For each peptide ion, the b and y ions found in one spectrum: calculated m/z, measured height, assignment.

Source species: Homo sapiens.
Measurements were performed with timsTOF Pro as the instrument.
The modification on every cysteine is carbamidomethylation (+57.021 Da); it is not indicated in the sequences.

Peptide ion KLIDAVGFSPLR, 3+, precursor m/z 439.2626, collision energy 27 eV
271.171 21 b5++
355.270 38 b3
385.256 18 y3
470.297 82 b4
472.288 63 y4
541.334 89 b5
619.356 78 y5
640.403 24 b6
676.378 100 y6
697.424 33 b7
775.446 33 y7
844.493 43 b8

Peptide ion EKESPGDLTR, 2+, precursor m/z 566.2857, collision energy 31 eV
258.145 74 b2
387.187 77 b3
389.251 73 y3
474.219 44 b4
504.278 77 y4
561.299 81 y5
658.352 100 y6
745.384 72 y7
856.405 24 b8
874.427 77 y8
1002.521 20 y9

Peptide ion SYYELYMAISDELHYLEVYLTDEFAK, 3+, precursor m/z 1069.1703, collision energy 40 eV
543.209 80 b4
609.288 56 y5
656.293 37 b5
814.404 100 y13++
819.356 50 b6
992.981 64 y16++
1036.497 69 y17++
1093.039 43 y18++
1128.557 46 y19++
1134.518 30 b9
1275.609 65 y21++
1332.151 83 y22++

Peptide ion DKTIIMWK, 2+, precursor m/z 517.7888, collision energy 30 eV
244.129 9 b2
333.192 44 y2
345.177 42 b3
458.261 19 b4
464.233 25 y3
577.317 43 y4
690.401 56 y5
702.385 29 b6
791.448 100 y6
919.543 19 y7

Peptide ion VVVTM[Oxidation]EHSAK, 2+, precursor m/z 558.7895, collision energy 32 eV
199.144 56 b2
442.241 85 y4
571.283 78 y5
718.319 28 y6
819.367 100 y7
918.435 47 y8
1017.503 41 y9

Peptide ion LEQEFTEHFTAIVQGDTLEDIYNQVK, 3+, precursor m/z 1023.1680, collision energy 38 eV
246.181 92 y2
488.283 64 y4
631.788 18 b10++
651.346 63 y5
667.307 100 b11++
669.333 55 y11++
697.844 65 y12++
723.849 52 b12++
748.351 54 b6
761.873 42 y13++
764.430 55 y6
773.383 87 b13++
837.412 48 b14++
867.949 98 y15++
879.457 24 y7
923.436 88 b16++
973.960 42 b17++
1008.500 35 y8
1030.502 53 b18++
1095.023 28 b19++
1121.584 35 y9
1209.079 96 b21++
1222.631 31 y10
1333.606 68 b11
1349.156 91 y23++
1394.680 54 y12
1461.196 69 b25++
1522.738 15 y13
1545.758 22 b13
1673.817 70 b14

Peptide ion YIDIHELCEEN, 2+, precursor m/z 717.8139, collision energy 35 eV
505.266 38 b4
551.177 100 y4
642.325 75 b5
771.367 24 b6
884.451 45 b7
930.362 33 y7
1044.482 58 b8
1158.473 45 y9
1302.567 44 b10

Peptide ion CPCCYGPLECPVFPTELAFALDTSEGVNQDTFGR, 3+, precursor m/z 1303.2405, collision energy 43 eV
480.257 74 y4
723.342 71 y6
837.385 89 y7
936.453 22 y8
993.475 76 y9
1122.517 55 y10
1134.543 80 y21++
1209.549 100 y11
1297.447 22 b10
1538.708 91 y14

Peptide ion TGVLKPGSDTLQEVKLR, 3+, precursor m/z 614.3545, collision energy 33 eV
416.298 43 y3
443.279 15 y7++
515.366 85 y4
594.833 53 y10++
644.409 50 y5
671.870 100 y12++
735.917 40 y13++
772.468 29 y6
855.457 26 b9
870.504 25 y16++
885.552 30 y7
956.505 53 b10
986.599 30 y8
1069.589 29 b11
1245.680 30 y11
1326.690 37 b13
1342.733 20 y12

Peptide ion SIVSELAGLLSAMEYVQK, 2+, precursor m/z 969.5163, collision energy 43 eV
201.123 73 b2
300.192 53 b3
374.240 74 y3
387.224 72 b4
516.266 47 b5
537.303 91 y4
629.350 11 b6
666.346 48 y5
700.388 62 b7
757.409 64 b8
797.386 65 y6
868.423 41 y7
870.493 87 b9
955.455 100 y8
983.577 41 b10
1068.539 94 y9
1070.609 25 b11
1181.623 27 y10
1238.645 31 y11
1272.687 4 b13
1309.682 62 y12
1422.766 31 y13
1638.841 50 y15

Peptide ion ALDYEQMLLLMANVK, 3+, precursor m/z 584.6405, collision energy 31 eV
338.197 100 y6++
360.224 86 y3
463.219 56 b4
562.302 36 y5
592.261 56 b5
675.386 48 y6
720.320 76 b6
788.470 54 y7
851.360 64 b7
1032.594 38 y9
1077.529 52 b9